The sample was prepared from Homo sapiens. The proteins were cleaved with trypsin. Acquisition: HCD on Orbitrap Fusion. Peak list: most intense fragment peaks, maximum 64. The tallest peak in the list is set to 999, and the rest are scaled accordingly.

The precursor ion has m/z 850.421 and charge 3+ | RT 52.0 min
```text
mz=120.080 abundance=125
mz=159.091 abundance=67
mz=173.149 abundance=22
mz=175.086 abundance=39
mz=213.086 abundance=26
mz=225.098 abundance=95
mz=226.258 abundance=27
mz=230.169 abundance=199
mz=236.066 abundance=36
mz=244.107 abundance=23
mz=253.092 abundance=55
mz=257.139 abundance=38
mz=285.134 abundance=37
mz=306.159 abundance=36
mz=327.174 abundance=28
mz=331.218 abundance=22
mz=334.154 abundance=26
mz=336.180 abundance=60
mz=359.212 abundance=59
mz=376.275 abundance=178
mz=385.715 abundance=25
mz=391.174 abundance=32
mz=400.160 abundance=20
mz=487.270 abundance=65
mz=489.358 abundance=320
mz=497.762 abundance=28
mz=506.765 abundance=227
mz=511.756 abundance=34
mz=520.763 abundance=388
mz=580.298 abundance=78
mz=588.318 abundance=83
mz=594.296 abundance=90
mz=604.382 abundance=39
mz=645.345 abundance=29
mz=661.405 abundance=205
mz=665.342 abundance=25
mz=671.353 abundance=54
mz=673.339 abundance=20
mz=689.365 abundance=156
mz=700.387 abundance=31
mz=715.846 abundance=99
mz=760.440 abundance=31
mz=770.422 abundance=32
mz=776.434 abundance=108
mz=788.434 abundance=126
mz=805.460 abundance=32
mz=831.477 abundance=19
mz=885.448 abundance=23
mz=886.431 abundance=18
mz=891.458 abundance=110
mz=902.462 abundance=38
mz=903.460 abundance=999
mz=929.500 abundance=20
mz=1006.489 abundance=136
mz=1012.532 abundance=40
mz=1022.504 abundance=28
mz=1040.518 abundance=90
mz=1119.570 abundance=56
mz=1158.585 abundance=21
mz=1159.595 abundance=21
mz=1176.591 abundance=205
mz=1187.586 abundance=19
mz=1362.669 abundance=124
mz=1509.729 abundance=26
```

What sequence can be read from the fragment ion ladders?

Neutral mass 2548.241 Da (precursor m/z 850.421, 3+).

Start at 19.018 (water plus a proton) and follow the y series from the C-terminus:
y1 376.275: +357.257 = K(+229.16)
y2 489.358: +113.083 = L/I
y3 604.382: +115.024 = D
y4 661.405: +57.023 = G
y5 776.434: +115.029 = D
y6 891.458: +115.024 = D
y7 1006.489: +115.031 = D
y8 1119.570: +113.081 = L/I
y9 1176.591: +57.021 = G
y10 1362.669: +186.078 = W
y11 1509.729: +147.060 = F
The whole peptide (MH+) lies 1039.52 above the last y ion, matching residues left unassigned

b series read N-terminus first; origin at a proton (1.007):
b1 359.212: +358.205 = E with the terminal +229.16
b2 487.270: +128.058 = Q
b3 588.318: +101.048 = T
b4 689.365: +101.047 = T
b5 788.434: +99.069 = V
b6 903.460: +115.026 = D
b7 1040.518: +137.058 = H
b8 1187.586: +147.068 = F

The matching sequence is [TMT6plex]-EQTTVDHFWGLDDDGDLK[TMT6plex], which has a calculated mass of 2548.249 Da. The ladders do not distinguish L from I.

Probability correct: 99%
Annotation:
y1 376.275
y2 489.358
y3 604.382
y4 661.405
y5 776.434
y6 891.458
y7 1006.489
y8 1119.570
y9 1176.591
y10 1362.669
y11 1509.729
b1 359.212
b2 487.270
b3 588.318
b4 689.365
b5 788.434
b6 903.460
b7 1040.518
b7²⁺ 520.763
b8 1187.586
b8²⁺ 594.296
b10²⁺ 715.846
y9-H2O 1158.585
b4-H2O 671.353
b5-H2O 770.422
b6-H2O 885.448
b6-NH3 886.431
b7-H2O 1022.504
b7-H2O²⁺ 511.756
a1 331.218
a5 760.440
a8 1159.595
internal-DH-CO 225.098
internal-WG 244.107
internal-DH 253.092
internal-HF-CO 257.139
internal-HF 285.134
internal-FW-CO 306.159
internal-FW 334.154
internal-FWG 391.174
internal-DHF 400.160
Imm-F 120.080
Imm-W 159.091
tag ion 230.169